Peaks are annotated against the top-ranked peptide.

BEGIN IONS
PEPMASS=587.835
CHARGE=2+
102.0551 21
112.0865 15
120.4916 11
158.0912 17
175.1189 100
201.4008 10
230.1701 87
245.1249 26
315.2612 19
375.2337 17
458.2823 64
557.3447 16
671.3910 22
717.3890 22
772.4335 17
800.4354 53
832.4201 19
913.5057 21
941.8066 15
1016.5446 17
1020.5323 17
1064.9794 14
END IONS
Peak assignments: y1 +R at 175.12, y3 +IS at 375.23, y6 +VNE at 717.39, y7 +D at 832.42, b2 +[TMT6plex]-ID at 458.28, b3 +V at 557.34, b4 +N at 671.39, b5 +E at 800.44, b6 +I at 913.51, y1-NH3 at 158.09, y2-NH3 at 245.12, a1 at 315.26, Imm-E at 102.06, Imm-R-NH3 at 112.09, whole tag at 230.17
Hits:
#1 [TMT6plex]-IDVNEISR (99%)
Modified residues: a TMT 6/10/11-plex tag on the N-terminus | Molecular formula: C47[13C]4H88N13[15N]O17 | Calculated monoisotopic mass: 1173.6556 Da | Explained intensity: 84% | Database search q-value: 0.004 | Source protein: AarF domain-containing protein kinase 1 (ADCK1, Q86TW2) | Order not shown by the fragments: none

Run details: Sample from Homo sapiens. Experimental condition: material: lysate mix of HEK293, K-562, HepG2 cells and placenta; method: kinobeads pull-down, TMT labelled. The enzyme used for digestion was trypsin.